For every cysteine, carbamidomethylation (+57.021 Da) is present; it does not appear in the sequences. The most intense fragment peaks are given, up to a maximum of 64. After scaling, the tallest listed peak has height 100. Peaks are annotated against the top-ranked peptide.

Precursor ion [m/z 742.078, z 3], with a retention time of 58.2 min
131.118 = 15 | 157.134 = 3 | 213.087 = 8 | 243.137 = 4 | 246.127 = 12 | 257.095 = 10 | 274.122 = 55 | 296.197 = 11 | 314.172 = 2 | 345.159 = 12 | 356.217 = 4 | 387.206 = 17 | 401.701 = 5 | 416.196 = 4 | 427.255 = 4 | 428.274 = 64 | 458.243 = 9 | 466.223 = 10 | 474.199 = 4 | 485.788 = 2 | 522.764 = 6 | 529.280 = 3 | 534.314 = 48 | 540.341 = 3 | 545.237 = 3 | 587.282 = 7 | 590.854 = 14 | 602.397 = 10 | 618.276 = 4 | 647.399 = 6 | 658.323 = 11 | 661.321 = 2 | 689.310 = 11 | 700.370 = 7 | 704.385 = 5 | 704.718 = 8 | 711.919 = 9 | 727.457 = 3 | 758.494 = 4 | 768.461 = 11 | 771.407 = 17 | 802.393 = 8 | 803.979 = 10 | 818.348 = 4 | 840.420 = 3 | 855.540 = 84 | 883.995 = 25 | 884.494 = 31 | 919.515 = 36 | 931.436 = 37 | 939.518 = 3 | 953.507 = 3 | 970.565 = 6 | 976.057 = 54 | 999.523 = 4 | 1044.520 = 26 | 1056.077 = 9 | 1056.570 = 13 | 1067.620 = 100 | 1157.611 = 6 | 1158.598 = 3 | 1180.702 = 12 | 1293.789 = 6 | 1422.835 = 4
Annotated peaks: y5 (602.397); y7 +GV (758.494); y8 +P (855.540); y8++ (428.274); y9 +D (970.565); y9++ (485.788); y10 +P (1067.620); y10++ (534.314); y11 +L (1180.702); y11++ (590.854); y12 +L (1293.789); y12++ (647.399); y13 +E (1422.835); y13++ (711.919); y14++ +L (768.461); y15++ +A (803.979); y16++ +C (883.995); y17++ +A (919.515); y18++ +L (976.057); y19++ +C (1056.077); y19+++ (704.385); b2 +LC (274.122); b3 +L (387.206); b4 +A (458.243); b5 +C (618.276); b6 +A (689.310); b7 +L (802.393); b8 +E (931.436); b9 +L (1044.520); b10 +L (1157.611); a2 (246.127); internal PD (213.087); internal ALE (314.172); internal CLA (345.159); internal LEL (356.217); internal LACA (416.196); internal ALEL (427.255); internal CALE (474.199); y19+++ isotope (704.718); y16++ isotope (884.494); y19++ isotope (1056.570)
Best hit: LCLACALELLPDPGVSLVRK
Confidence: 99%
Modifications: only the fixed ones | Chemical formula: C98H170N26O28S2 | Neutral mass: 2223.212 Da | Order taken from the database: G14-V15, S16-K20

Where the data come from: Sample details: run type: standard. Fragmentation was done with HCD. Sample: chemically synthesised peptides.